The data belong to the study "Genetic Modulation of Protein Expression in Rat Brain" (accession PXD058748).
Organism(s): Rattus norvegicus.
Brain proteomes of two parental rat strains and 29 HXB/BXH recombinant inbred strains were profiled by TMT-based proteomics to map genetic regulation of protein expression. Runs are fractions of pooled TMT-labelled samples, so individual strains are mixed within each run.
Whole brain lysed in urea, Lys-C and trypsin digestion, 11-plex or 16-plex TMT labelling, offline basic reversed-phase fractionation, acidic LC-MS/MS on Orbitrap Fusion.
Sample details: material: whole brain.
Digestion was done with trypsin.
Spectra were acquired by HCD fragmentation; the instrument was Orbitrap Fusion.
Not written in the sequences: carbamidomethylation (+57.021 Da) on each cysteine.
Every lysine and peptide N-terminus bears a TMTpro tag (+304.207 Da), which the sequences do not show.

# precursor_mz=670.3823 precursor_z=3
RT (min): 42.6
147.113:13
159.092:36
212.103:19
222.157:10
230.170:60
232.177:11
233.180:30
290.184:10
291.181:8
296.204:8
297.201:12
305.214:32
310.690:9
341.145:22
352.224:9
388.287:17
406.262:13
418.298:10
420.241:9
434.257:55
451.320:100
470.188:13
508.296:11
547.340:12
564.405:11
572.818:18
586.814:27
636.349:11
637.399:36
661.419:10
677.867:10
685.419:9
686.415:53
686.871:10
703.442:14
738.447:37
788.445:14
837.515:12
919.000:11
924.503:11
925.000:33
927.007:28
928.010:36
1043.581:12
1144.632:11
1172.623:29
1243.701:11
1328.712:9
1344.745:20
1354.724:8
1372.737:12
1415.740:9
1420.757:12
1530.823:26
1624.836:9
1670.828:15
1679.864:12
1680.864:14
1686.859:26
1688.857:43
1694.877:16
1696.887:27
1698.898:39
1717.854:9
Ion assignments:
159.092 imm. W
212.103 int PN
305.214 cleaved tag
310.690 y2-NH3^2+
341.145 int PNE
352.224 b3^2+
406.262 a1
434.257 b1
451.320 y1
470.188 int PNEE
547.340 b2
586.814 b7^2+
636.349 b8^2+
637.399 y2
677.867 b9-H2O^2+
686.415 b3-NH3
686.871 b9^2+
703.442 b3
738.447 y3
788.445 y10^2+
837.515 y4
1043.581 b6
1144.632 a7
1172.623 b7
1344.745 a9
1354.724 b9-H2O
1372.737 b9
Peptide call: ELRPNEEVTWK
Confidence in the match: confident
Competing matches: n/a
Modified residues: only the fixed ones | Elemental formula: C78[13C]14H147N19[15N]4O26 | Calculated monoisotopic mass: 2008.1239 Da | Intensity explained: 49% | From protein: NADH dehydrogenase [ubiquinone] 1 beta subcomplex subunit 1 (Ndufb1, P0DN35) | Residues: 47-57 | Measured neutral mass: 2008.125 Da | Residues whose order the peaks leave open: P4-E6